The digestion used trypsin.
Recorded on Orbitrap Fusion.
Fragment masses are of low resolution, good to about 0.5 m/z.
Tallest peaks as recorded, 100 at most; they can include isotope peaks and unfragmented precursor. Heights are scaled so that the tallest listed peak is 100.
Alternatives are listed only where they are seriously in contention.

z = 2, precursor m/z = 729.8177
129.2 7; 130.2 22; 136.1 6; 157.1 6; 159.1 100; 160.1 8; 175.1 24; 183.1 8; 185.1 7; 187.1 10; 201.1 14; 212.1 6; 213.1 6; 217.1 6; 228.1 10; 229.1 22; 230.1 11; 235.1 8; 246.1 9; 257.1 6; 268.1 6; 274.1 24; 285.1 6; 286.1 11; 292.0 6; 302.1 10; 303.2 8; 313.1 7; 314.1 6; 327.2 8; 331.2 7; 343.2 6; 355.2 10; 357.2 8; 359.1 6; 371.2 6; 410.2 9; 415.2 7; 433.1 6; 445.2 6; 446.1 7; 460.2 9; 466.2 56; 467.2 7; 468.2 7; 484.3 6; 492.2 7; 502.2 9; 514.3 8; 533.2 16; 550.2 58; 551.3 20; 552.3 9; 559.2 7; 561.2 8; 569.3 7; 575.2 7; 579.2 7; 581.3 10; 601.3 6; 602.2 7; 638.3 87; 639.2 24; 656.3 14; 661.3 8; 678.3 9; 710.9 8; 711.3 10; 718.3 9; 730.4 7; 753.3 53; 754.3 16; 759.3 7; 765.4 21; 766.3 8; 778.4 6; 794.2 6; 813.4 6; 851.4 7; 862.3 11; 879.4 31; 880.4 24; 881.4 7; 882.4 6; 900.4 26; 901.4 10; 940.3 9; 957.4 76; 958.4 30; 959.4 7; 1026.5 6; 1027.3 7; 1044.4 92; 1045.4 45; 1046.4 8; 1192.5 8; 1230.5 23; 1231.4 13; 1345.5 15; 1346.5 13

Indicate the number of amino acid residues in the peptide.
Residues: 12.

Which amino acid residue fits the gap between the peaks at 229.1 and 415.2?
The separation is 186.1, consistent with tryptophan (W) at residue mass 186.1.

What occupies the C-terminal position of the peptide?
It is arginine (R).

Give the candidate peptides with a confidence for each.
  IDWSGFDGDYQR, 0.99

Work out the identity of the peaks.
136.1 [immonium Y], 157.1 [y1-18], 159.1 [immonium W], 175.1 [y1], 201.1 [a2], 212.1 [b2-17], 229.1 [b2], 285.1 [y2-18], 286.1 [y2-17], 415.2 [b3], 466.2 [y3], 467.2 [y3+i], 484.3 [b4-18], 502.2 [b4], 559.2 [b5], 581.3 [y4], 638.3 [y5], 639.2 [y5+i], 678.3 [a6], 753.3 [y6], 754.3 [y6+i], 900.4 [y7], 901.4 [y7+i], 940.3 [y8-17], 957.4 [y8], 958.4 [y8+i], 1026.5 [y9-18], 1027.3 [y9-17], 1044.4 [y9], 1045.4 [y9+i], 1230.5 [y10], 1231.4 [y10+i], 1345.5 [y11], 1346.5 [y11+i]

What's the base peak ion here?
The ion immonium W gives the peak at m/z 159.1; it corresponds to the immonium ion of tryptophan.

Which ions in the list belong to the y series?
y1, y3, y4, y5, y6, y7, y8, y9, y10 and y11.

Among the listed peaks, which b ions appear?
b2, b3, b4 and b5.